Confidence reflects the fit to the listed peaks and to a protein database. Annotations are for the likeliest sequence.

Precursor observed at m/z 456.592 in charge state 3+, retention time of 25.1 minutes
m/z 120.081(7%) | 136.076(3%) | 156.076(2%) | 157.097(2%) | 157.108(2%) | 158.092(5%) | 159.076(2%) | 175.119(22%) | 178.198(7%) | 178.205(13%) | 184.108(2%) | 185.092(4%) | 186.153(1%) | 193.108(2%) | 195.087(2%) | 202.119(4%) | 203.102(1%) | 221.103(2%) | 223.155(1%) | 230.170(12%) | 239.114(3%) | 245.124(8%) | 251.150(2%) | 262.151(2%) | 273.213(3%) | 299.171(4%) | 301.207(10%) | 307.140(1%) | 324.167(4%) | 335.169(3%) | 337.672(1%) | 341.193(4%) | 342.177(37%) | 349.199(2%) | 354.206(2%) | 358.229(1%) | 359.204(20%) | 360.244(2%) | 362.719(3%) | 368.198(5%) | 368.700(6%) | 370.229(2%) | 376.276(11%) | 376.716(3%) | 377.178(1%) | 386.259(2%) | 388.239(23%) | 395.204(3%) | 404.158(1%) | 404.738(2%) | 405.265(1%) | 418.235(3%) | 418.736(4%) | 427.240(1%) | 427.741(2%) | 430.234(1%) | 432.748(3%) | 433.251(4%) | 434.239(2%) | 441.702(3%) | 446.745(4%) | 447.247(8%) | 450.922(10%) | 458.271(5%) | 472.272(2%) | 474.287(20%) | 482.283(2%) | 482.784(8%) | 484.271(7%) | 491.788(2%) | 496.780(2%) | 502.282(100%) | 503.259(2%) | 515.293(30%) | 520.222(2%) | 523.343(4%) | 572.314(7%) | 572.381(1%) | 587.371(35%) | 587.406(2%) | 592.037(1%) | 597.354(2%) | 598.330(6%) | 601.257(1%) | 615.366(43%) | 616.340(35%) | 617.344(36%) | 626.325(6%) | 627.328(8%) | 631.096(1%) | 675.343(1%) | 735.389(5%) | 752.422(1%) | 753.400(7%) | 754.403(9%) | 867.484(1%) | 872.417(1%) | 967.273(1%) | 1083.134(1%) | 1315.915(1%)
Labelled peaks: 175.119 (y1+ +R); 262.151 (y2+ +S); 359.204 (y3+ +P); 458.271 (y4+ +V); 515.293 (y5+ +G); 616.340 (y6+ +T); 753.400 (y7+ +H); 301.207 (b1+ +[TMT6plex]-A); 388.239 (b2+ +S); 502.282 (b3+ +N); 615.366 (b4+ +L); 752.422 (b5+ +H); 376.716 (b5++); 427.240 (b6++ +T); 157.108 (y1-H2O+); 158.092 (y1-NH3+); 245.124 (y2-NH3+); 341.193 (y3-H2O+); 342.177 (y3-NH3+); 370.229 (b2-H2O+); 484.271 (b3-H2O+); 597.354 (b4-H2O+); 418.235 (b6-H2O++); 446.745 (b7-H2O++); 273.213 (a1+); 360.244 (a2+); 474.287 (a3+); 587.371 (a4+); 157.097 (GV internal); 159.076 (TG internal); 185.092 (PS internal); 221.103 (HT-H2O internal); 223.155 (LH-CO internal); 239.114 (HT internal); 251.150 (LH internal); 395.204 (HTGV internal); 230.170 (tag ion)
Likeliest peptide: [TMT6plex]-ASNLHTGVPSR
Confidence in the match: secure
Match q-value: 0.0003 | Source protein: Immunoglobulin kappa chain variable 15-103 (Igkv15-103, A0A140T8P3) | Species: Mus musculus | Observed mass: 1366.754 Da | Stretches of unproven order: none

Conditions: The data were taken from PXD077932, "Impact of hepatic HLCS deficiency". The analysed material came from Mus musculus. The proteins had been digested by trypsin. For these measurements the instrument was Orbitrap Fusion Lumos and fragmentation was done by HCD.